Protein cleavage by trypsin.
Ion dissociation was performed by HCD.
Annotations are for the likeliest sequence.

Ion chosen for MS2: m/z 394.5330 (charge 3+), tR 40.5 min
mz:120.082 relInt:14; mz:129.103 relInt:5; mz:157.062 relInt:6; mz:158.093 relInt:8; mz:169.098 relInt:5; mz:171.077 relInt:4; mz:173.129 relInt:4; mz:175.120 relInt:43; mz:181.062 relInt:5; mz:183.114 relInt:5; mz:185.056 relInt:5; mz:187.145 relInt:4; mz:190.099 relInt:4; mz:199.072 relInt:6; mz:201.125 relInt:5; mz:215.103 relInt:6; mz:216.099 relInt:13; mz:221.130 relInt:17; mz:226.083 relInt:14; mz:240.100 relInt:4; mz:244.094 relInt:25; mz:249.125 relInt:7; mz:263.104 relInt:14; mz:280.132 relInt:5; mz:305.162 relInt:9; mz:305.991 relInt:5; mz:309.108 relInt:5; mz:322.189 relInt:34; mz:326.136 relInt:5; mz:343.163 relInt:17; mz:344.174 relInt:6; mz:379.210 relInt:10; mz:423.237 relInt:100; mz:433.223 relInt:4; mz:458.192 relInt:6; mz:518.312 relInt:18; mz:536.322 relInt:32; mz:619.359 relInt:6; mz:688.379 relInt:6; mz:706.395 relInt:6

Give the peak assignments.
175.120 is y1, 322.189 is y2, 423.237 is y3, 536.322 is y4, 244.094 is b2, 343.163 is b3, 458.192 is b4, 158.093 is y1-17, 305.162 is y2-17, 518.312 is y4-18, 619.359 is y5-18, 706.395 is y6-18, 226.083 is b2-18, 326.136 is b3-17, 216.099 is a2, 215.103 is int(VD), 221.130 is int(TF-28), 249.125 is int(TF), 120.082 is F immonium

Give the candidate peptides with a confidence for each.
NEVDSTLTFR
Confidence in the match: 99%

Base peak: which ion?
m/z 423.237, ion y3, the last 3 residues (TFR), charge 1+.

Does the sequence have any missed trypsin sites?
None present.

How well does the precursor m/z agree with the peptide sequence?
That is an error of +4.0 ppm, since the calculated m/z is 394.5314.